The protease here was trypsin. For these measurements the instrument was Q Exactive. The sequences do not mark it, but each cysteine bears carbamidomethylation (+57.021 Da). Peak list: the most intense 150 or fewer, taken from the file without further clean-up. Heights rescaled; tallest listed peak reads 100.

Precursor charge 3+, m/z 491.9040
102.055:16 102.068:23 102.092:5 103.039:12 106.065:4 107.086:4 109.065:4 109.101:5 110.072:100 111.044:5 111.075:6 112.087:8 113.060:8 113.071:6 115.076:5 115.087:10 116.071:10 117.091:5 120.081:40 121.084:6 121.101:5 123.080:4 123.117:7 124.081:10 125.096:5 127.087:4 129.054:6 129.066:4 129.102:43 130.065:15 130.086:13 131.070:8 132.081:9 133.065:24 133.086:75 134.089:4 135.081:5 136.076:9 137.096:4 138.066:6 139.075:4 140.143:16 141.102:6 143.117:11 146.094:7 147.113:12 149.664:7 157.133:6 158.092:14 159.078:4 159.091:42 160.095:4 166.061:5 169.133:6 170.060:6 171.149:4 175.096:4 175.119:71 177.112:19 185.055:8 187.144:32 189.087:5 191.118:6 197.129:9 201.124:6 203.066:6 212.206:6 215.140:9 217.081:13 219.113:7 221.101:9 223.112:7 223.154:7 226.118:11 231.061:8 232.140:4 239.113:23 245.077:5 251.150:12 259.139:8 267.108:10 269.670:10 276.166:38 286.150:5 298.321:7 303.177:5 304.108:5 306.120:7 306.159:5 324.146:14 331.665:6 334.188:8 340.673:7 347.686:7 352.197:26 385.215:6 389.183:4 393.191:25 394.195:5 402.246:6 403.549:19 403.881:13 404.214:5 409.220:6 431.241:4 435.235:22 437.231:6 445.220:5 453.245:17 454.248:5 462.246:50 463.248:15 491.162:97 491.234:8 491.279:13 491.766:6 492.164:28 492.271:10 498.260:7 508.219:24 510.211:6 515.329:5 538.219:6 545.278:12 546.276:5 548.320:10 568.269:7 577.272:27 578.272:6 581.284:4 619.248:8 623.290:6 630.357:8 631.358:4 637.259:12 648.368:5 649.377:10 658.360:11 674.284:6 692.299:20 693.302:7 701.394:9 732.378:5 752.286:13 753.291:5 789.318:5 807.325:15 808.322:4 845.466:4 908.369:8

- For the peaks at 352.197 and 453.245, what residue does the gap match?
  That is a gap of 101.048, so it matches threonine (T) (residue mass 101.048).

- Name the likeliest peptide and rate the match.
  #1 TLHTITDDDWTR [99%]

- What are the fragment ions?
  110.07 imm. H, 111.08 imm. H 13C, 112.09 imm. R-NH3, 158.09 y1-NH3, 159.09 imm. W, 160.10 imm. W 13C, 175.12 y1, 187.14 a2, 197.13 b2-H2O, 215.14 b2, 223.11 y3-NH3^2, 259.14 y2-NH3, 276.17 y2, 334.19 b6^2, 352.20 b3, 435.24 b4-H2O, 445.22 y3-NH3, 453.25 b4, 454.25 b4 13C, 462.25 y3, 463.25 y3 13C, 548.32 b5-H2O, 577.27 y4, 578.27 y4 13C, 674.28 y5-H2O, 692.30 y5, 693.30 y5 13C, 789.32 y6-H2O, 807.33 y6, 808.32 y6 13C, 908.37 y7

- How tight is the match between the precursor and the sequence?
  The theoretical m/z is 491.9038, which gives an error of +0.4 ppm.

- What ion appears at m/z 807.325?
  Ion y6 is the peak at m/z 807.325: the last 6 residues (DDDWTR), charge 1+.

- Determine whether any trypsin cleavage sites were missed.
  No missed sites.

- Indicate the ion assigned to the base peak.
  The peak at m/z 110.072 is assigned to imm. H, which represents the immonium ion of histidine.